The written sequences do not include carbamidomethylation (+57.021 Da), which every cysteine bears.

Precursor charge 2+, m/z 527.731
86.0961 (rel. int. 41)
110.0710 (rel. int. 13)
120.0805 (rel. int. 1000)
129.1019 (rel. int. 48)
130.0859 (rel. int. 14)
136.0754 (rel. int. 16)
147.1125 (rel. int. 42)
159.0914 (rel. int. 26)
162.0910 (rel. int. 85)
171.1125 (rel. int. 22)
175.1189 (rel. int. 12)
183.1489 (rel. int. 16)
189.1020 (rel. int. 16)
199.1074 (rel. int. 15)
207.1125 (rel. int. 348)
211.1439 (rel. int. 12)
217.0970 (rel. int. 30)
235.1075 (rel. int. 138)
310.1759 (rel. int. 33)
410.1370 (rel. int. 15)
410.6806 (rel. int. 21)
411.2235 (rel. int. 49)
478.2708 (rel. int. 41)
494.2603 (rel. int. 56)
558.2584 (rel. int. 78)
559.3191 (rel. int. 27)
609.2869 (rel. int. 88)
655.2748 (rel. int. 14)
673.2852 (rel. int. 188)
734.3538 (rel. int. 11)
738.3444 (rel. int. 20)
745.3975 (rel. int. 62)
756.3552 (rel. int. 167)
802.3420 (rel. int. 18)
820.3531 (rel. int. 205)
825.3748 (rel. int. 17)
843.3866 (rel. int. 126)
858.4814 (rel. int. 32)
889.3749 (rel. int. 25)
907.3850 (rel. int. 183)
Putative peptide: FSFN(+0.98)M(+15.99)TYK
Confidence in the match: 99%
Calculated mass: 1053.4477 Da
Explained intensity: 86%
Neutral mass: 1053.447 Da
Stretches of unproven order: none
Annotation:
147.1125 y1
310.1759 y2
411.2235 y3
558.2584 y4
673.2852 y5
820.3531 y6
410.6806 y6^2
907.3850 y7
235.1075 b2
129.1019 y1-18
130.0859 y1-17
494.2603 y4-64
609.2869 y5-64
655.2748 y5-18
756.3552 y6-64
802.3420 y6-18
843.3866 y7-64
889.3749 y7-18
217.0970 b2-18
207.1125 a2
410.1370 int(FN(+0.98)M(+15.99))
120.0805 F immonium
136.0754 Y immonium

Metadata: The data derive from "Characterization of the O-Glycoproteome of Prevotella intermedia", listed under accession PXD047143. Sample source (organism): Prevotella intermedia ATCC 25611 = DSM 20706. Digestion protease: trypsin. Instrument = Orbitrap Fusion Lumos.